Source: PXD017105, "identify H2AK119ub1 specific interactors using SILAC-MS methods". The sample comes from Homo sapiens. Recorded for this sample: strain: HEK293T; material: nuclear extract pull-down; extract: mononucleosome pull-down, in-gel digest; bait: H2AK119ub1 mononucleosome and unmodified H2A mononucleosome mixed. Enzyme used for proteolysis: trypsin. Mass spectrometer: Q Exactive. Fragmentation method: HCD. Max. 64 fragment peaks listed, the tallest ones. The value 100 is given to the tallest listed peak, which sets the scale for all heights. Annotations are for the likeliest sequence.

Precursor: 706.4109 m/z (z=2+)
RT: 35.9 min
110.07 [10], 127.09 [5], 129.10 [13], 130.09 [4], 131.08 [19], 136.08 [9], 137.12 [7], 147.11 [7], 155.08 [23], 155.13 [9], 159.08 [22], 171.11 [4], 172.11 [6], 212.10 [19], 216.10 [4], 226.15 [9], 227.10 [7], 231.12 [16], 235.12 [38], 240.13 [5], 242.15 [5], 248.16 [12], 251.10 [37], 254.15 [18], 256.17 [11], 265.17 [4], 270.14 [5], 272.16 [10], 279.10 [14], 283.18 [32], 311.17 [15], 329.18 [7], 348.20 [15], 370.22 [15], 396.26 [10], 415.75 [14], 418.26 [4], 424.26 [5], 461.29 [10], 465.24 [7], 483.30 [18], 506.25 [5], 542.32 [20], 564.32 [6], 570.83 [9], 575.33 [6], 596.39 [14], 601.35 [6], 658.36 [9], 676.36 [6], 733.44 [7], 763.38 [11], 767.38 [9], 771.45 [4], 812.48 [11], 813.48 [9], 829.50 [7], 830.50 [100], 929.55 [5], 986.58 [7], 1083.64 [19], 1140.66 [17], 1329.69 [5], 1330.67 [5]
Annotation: 110.07 = Imm-H; 127.09 = int. GP-CO; 131.08 = a2; 137.12 = y1-H2O; 155.08 = int. GP; 155.13 = y1; 159.08 = b2; 171.11 = int. LG; 212.10 = int. GPG; 216.10 = int. NT; 235.12 = int. PH; 242.15 = int. ALG; 254.15 = b3-H2O; 256.17 = y2; 272.16 = b3; 311.17 = b4-H2O; 329.18 = b4; 348.20 = int. PHI; 370.22 = y3; 415.75 = y7^2; 461.29 = int. PHII; 465.24 = b6-H2O; 483.30 = y4; 542.32 = y10^2; 564.32 = b7-H2O; 570.83 = y11^2; 575.33 = int. PHIIN; 596.39 = y5; 601.35 = int. PGVPHI; 733.44 = y6; 812.48 = y7-H2O; 813.48 = y7-NH3; 830.50 = y7; 986.58 = y9; 1083.64 = y10; 1140.66 = y11
Putative IDs:
1) SALGPGVPHIINTK(+8) [very strong]
Formula: C57[13C]6H106N16[15N]2O18
Calculated mass: 1410.8074 Da
Backbone bonds with an ion: 11 of 13
Protein's organism: Homo sapiens
Order not shown by the fragments: S1-A2, G6-V7